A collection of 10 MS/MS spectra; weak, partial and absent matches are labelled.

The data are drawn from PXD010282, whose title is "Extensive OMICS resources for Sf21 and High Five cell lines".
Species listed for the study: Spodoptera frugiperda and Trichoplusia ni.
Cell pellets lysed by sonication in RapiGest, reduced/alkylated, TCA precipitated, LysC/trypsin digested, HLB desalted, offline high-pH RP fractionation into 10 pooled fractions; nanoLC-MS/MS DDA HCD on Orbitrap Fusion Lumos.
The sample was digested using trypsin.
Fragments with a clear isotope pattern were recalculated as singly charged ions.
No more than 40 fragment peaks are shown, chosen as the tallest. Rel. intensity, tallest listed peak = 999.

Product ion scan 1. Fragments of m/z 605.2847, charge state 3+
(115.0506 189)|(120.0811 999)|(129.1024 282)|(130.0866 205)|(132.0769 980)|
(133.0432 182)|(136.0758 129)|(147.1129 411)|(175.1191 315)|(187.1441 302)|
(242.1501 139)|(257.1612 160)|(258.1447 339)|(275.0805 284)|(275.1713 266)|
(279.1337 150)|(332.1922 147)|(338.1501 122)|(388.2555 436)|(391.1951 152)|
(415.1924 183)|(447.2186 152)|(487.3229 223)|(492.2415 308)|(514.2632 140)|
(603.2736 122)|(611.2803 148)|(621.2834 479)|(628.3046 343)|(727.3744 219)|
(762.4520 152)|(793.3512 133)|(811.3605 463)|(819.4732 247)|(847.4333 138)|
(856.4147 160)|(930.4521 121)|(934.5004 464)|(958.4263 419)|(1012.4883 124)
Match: KGNDVNVEFW[+3.9949]ETSER, probability 0.90
Theoretical neutral mass: 1812.8279 Da
Protein match: Aminomethyltransferase (LOC118278202, A0A9R0F0L7)
Peak assignments: 120.0811 [F immonium]; 175.1191 [y1]; 338.1501 [int FW[+3.9949]]; 391.1951 [y3]; 415.1924 [b4]; 492.2415 [y4]; 514.2632 [b5]; 603.2736 [y5-H2O]; 611.2803 [b6-NH3]; 621.2834 [y5]; 628.3046 [b6]; 727.3744 [b7]; 793.3512 [y6-H2O]; 811.3605 [y6]; 856.4147 [b8]; 958.4263 [y7]

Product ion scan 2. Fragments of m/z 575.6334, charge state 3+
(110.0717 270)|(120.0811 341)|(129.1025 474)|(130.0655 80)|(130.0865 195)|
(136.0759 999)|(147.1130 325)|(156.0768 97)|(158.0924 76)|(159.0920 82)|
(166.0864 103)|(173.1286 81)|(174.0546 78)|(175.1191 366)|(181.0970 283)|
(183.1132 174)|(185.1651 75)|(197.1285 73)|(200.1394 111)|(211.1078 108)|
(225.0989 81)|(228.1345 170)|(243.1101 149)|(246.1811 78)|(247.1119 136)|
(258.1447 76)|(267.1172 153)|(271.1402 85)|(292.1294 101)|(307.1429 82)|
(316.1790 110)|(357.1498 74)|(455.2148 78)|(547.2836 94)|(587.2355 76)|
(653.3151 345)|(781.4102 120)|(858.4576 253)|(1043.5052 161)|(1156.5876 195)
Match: LNNQVLFDKP[+15.9949]TYEK, probability 0.25
Peak assignments: 120.0811 [F immonium]; 129.1025 [y1-H2O]; 130.0865 [y1-NH3]; 136.0759 [Y immonium]; 147.1130 [y1]; 200.1394 [a2]; 211.1078 [b2-NH3]; 228.1345 [b2]; 243.1101 [int NQ]; 258.1447 [y2-H2O]; 357.1498 [int NNQ]; 653.3151 [y5]; 781.4102 [y6]; 1043.5052 [y8]; 1156.5876 [y9]

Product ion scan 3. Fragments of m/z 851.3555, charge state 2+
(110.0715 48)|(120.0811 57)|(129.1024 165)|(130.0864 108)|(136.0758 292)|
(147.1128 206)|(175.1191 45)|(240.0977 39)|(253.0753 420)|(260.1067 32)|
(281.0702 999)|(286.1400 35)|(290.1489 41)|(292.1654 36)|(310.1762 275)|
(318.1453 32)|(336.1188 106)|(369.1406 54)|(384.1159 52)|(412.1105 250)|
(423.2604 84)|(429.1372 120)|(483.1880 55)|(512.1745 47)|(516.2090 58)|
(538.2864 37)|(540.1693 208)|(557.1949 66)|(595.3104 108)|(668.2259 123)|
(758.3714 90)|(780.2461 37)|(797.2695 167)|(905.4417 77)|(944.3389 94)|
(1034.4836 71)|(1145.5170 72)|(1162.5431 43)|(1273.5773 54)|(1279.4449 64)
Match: C[+39.9949]HMQQEFYGDIYK, probability 0.75
Peak assignments: 110.0715 [H immonium]; 120.0811 [F immonium]; 129.1024 [y1-H2O]; 130.0864 [y1-NH3]; 136.0758 [Y immonium]; 147.1128 [y1]; 253.0753 [a2]; 260.1067 [int MQ]; 281.0702 [b2]; 286.1400 [int GDI]; 292.1654 [y2-H2O]; 310.1762 [y2]; 336.1188 [int YGD]; 384.1159 [a3]; 412.1105 [b3]; 423.2604 [y3]; 483.1880 [int FYGD]; 512.1745 [a4]; 538.2864 [y4]; 540.1693 [b4]; 595.3104 [y5]; 668.2259 [b5]; 758.3714 [y6]; 780.2461 [b6-NH3]; 797.2695 [b6]; 905.4417 [y7]; 944.3389 [b7]; 1034.4836 [y8]; 1145.5170 [y9-NH3]; 1162.5431 [y9]; 1273.5773 [y10-NH3]; 1279.4449 [b10]

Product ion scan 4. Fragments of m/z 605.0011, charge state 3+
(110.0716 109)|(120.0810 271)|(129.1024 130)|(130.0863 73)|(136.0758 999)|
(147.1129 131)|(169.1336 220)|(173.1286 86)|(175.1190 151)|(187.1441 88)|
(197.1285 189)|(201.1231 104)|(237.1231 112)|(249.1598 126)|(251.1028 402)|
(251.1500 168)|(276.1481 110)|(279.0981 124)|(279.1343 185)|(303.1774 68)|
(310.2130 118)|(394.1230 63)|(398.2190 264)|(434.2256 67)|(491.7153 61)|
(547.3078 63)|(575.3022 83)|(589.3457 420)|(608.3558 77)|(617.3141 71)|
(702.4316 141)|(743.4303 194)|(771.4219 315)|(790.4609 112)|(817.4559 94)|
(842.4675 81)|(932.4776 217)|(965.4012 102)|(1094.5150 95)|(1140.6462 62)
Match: unidentified

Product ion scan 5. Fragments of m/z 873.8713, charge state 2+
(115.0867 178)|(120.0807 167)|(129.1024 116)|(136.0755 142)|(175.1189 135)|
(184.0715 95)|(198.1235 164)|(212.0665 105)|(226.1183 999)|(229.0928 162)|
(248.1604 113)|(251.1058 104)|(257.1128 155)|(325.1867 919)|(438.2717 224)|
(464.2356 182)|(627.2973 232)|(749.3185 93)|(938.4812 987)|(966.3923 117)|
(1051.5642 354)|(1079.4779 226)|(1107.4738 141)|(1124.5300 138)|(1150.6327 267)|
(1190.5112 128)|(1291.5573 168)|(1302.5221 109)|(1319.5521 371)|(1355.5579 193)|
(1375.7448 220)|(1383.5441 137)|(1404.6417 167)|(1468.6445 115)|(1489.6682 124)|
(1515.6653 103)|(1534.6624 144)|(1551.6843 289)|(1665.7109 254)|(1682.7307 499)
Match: NNQSDIVNAIM[+15.9949]ELTM with a calcium ion in place of two protons (+37.947 Da); the site is not settled, probability 0.40
Peak assignments: 212.0665 [b2-NH3]; 229.0928 [b2]; 251.1058 [y2]; 1079.4779 [a10]; 1107.4738 [b10]; 1190.5112 [b11-CH4SO]; 1319.5521 [b12-CH4SO]; 1355.5579 [a12]; 1383.5441 [b12]

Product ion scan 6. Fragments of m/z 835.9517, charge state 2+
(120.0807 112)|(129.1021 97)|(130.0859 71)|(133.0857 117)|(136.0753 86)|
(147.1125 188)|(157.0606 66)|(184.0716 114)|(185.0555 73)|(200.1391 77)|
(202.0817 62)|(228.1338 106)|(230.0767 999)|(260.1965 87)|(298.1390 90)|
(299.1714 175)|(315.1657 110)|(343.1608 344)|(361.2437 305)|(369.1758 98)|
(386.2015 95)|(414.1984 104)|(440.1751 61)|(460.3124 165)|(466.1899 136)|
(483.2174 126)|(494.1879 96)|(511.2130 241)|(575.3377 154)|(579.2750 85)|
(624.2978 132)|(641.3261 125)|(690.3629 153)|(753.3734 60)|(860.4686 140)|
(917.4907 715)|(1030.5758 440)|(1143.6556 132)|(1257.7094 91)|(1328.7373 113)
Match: NN[+0.9840]LANLLGGIDDVTLK, probability 0.60; N[+0.9840]NLANLLGGIDDVTLK, probability 0.40
Same sequence; the site is what is uncertain.
Protein match: Eukaryotic translation initiation factor 3 subunit K (LOC118281570, A0A2H1VF90)
Peak assignments (top candidate): 129.1021 [y1-H2O]; 130.0859 [y1-NH3]; 147.1125 [y1]; 200.1391 [int NL-CO]; 202.0817 [a2]; 228.1338 [int NL]; 230.0767 [b2]; 260.1965 [y2]; 299.1714 [int LAN]; 315.1657 [a3]; 343.1608 [b3]; 361.2437 [y3]; 386.2015 [a4]; 414.1984 [b4]; 460.3124 [y4]; 511.2130 [b5-NH3]; 575.3377 [y5]; 624.2978 [b6-NH3]; 641.3261 [b6]; 690.3629 [y6]; 860.4686 [y8]; 917.4907 [y9]; 1030.5758 [y10]; 1143.6556 [y11]; 1257.7094 [y12]; 1328.7373 [y13]

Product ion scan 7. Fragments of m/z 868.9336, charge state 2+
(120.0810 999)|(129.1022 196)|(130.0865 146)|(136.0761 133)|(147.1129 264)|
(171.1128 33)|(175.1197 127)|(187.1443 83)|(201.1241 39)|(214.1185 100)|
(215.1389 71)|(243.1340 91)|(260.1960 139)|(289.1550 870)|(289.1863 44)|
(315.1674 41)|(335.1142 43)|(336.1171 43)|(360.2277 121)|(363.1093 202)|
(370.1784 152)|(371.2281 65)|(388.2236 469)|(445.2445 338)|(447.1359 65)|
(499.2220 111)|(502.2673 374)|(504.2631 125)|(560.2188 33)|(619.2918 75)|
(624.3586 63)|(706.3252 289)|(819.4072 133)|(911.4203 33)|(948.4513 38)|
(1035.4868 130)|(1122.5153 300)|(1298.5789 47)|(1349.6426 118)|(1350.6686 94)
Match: [+27.9949]-IFVGGLSSEISDDEIK, probability 0.90
Theoretical neutral mass: 1735.8516 Da
Peak assignments: 120.0810 [F immonium]; 129.1022 [y1-H2O]; 130.0865 [y1-NH3]; 147.1129 [y1]; 171.1128 [int GL]; 201.1241 [int LS]; 214.1185 [int VGG]; 215.1389 [int EI-CO]; 243.1340 [int EI]; 260.1960 [y2]; 289.1550 [b2]; 315.1674 [int GGLS]; 360.2277 [a3]; 371.2281 [y3-H2O]; 388.2236 [b3]; 445.2445 [b4]; 447.1359 [int SDDE]; 502.2673 [b5]; 504.2631 [y4]; 619.2918 [y5]; 706.3252 [y6]; 819.4072 [y7]; 948.4513 [y8]; 1035.4868 [y9]; 1122.5153 [y10]; 1349.6426 [y13]

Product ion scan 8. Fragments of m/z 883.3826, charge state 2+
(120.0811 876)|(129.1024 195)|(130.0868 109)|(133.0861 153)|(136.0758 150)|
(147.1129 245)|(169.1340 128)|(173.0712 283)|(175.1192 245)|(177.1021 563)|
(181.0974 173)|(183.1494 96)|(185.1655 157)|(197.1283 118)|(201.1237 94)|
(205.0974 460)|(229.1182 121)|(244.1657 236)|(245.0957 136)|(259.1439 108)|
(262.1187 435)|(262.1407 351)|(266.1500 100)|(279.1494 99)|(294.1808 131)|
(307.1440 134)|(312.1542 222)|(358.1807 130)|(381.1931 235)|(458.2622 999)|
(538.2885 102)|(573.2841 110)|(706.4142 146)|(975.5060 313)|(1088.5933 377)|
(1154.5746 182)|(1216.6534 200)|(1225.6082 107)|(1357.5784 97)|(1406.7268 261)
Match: no peptide assigned

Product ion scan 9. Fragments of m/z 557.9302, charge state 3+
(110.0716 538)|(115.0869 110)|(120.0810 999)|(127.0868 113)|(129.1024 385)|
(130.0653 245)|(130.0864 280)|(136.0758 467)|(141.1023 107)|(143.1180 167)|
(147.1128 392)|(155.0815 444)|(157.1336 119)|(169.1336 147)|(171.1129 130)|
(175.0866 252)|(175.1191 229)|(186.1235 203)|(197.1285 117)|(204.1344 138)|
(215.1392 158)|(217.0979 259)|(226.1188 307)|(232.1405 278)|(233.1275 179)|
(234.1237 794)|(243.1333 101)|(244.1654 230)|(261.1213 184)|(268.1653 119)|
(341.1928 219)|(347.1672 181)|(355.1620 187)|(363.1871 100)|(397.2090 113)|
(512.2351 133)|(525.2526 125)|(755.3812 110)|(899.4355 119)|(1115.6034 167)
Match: NFPGIEDLENW[+15.9949]HGK, probability 0.35
Peak assignments: 110.0716 [H immonium]; 120.0810 [F immonium]; 129.1024 [y1-H2O]; 130.0864 [y1-NH3]; 147.1128 [y1]; 186.1235 [y2-H2O]; 204.1344 [y2]; 234.1237 [a2]; 268.1653 [int PGI]; 341.1928 [y3]; 397.2090 [int PGIE]; 512.2351 [int PGIED]; 899.4355 [y7]

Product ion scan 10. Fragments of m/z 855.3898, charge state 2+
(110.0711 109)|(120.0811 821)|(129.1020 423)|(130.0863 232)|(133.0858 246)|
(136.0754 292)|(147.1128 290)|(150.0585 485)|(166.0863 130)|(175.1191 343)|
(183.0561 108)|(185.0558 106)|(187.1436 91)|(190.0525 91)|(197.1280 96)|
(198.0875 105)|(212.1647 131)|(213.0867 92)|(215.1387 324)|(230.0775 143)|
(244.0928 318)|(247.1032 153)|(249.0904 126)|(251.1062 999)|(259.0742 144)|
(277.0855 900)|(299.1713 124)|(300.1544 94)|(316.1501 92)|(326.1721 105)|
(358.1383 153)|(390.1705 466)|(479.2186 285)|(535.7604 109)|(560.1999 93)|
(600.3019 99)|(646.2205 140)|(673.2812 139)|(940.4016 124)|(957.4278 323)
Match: NN[+0.9840]QSDIVNAIM[+15.9949]ELTM, probability 0.80; N[+0.9840]NQSDIVNAIM[+15.9949]ELTM, probability 0.20
Same sequence; the site is what is uncertain.
Peak assignments (top candidate): 150.0585 [y1]; 230.0775 [b2]; 251.1062 [y2]; 299.1713 [int NAI]; 316.1501 [int SDI]; 358.1383 [b3]; 390.1705 [int IM[+15.9949]E]; 560.1999 [b5]; 673.2812 [b6]; 940.4016 [b9-NH3]; 957.4278 [b9]